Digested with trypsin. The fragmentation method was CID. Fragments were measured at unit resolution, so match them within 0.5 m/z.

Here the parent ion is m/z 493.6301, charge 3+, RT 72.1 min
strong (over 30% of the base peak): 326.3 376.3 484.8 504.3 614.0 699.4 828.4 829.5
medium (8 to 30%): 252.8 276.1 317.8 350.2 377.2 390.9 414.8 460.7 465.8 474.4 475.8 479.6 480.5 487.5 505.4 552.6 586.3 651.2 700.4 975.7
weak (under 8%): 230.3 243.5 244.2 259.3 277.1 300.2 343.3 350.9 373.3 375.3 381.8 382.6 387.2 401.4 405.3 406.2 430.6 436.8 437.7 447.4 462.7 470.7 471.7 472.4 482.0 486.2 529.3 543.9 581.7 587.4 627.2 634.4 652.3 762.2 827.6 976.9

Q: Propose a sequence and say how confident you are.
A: [+229.1629]-LWGLEFQK[+229.1629] [almost certain, 99%]

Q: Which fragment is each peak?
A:
376.3  y1
504.3  y2
252.8  y2++
651.2  y3
326.3  y3++
390.9  y4++
447.4  y5++
475.8  y6++
343.3  b1
529.3  b2
586.3  b3
699.4  b4
350.2  b4++
828.4  b5
414.8  b5++
552.6  b7++
486.2  y2-H2O
377.2  y1 M+1
505.4  y2 M+1
587.4  b3 M+1
652.3  y3 M+1
700.4  b4 M+1
829.5  b5 M+1

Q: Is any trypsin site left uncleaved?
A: Missed sites: 0.

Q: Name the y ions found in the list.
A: y1, y2, y3, y4, y5 and y6.